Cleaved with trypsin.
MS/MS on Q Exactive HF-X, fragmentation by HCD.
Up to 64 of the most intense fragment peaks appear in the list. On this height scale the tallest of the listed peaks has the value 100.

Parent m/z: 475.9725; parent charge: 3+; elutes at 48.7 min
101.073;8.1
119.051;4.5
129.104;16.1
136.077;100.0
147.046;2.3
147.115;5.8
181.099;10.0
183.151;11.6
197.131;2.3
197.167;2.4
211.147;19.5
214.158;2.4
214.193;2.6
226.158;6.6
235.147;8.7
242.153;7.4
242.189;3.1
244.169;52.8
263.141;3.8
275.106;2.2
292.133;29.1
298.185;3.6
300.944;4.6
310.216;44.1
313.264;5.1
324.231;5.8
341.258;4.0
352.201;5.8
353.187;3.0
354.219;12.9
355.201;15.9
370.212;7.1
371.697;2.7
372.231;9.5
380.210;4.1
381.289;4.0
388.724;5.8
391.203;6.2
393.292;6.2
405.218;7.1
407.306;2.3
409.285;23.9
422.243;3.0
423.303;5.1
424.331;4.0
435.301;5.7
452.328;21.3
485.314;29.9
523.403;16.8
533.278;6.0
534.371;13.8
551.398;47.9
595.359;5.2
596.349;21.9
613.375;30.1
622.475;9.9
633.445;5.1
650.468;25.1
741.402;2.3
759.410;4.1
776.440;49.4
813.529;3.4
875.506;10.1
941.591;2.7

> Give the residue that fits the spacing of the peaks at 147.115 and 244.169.
The two peaks differ by 97.054; this matches proline (P), residue mass 97.053.

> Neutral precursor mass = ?
Neutral mass: 1424.896 Da; formula: (m/z − 1.00728) × 3.

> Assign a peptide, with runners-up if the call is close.
KLPLVVYQIQPK (almost certain)

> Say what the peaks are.
immonium Q at 101.073, y1-H2O at 129.104, immonium Y at 136.077, y1 at 147.115, int(LP-CO) at 183.151, int(LP) at 211.147, int(QI-CO) at 214.158, a2 at 214.193, y2-H2O at 226.158, int(VY-CO) at 235.147, int(QI) at 242.153, b2 at 242.189, y2 at 244.169, int(VY) at 263.141, int(YQ) at 292.133, int(PLV) at 310.216, int(LPL) at 324.231, y3-H2O at 354.219, y3-NH3 at 355.201, int(QIQ) at 370.212, y3 at 372.231, y6-NH3^2+ at 380.210, y6^2+ at 388.724, int(VYQ) at 391.203, int(YQI) at 405.218, int(PLVV) at 409.285, int(LPLV) at 423.303, a4 at 424.331, b4-NH3 at 435.301, b4 at 452.328, y4 at 485.314, a5 at 523.403, int(YQIQ) at 533.278, b5-NH3 at 534.371, b5 at 551.398, y5-NH3 at 596.349, y5 at 613.375, a6 at 622.475, b6-NH3 at 633.445, b6 at 650.468, y6-NH3 at 759.410, y6 at 776.440, b7 at 813.529, y7 at 875.506, b8 at 941.591

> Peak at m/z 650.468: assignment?
It is b6 at m/z 650.468: the first 6 residues (KLPLVV), charge 1+.

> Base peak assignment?
m/z 136.077 = immonium Y; the immonium ion of tyrosine.

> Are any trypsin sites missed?
The chain stayed uncut after K1, which makes 1.